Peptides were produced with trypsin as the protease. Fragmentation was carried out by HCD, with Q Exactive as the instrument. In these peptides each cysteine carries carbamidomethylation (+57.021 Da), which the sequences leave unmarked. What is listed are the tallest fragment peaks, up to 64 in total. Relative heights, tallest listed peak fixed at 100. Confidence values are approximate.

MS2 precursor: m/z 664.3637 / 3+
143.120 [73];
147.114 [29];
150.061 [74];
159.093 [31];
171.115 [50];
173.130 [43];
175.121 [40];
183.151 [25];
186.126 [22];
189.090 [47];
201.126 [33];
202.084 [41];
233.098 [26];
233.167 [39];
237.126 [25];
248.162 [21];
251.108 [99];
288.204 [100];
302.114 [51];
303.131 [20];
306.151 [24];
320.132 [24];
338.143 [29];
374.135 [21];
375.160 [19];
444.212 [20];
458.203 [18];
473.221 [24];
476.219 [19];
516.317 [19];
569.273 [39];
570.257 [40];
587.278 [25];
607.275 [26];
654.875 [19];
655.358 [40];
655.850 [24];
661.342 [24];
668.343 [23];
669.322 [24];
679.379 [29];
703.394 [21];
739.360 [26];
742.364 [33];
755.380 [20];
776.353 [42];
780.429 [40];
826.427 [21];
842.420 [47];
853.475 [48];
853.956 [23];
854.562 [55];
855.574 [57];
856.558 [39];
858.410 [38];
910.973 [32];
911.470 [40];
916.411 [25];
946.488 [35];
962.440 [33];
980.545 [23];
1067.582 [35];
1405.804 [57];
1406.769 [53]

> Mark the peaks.
ion	m/z
y1 +R	175.121
y2 +I	288.204
y4 +ID	516.317
y5 +Y	679.379
y6 +T	780.429
y8 +SL	980.545
y9 +S	1067.582
y11(2+) +QL	654.875
y12(2+) +P	703.394
y15(2+) +N(+0.98)GK	853.475
y16(2+) +D	910.973
y17(2+) +A	946.488
b2 +VA	171.115
a2	143.120
y16(2+) iso1	911.470

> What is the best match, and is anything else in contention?
VADN(+0.98)GKPQLSSLTYIDIR (almost certain)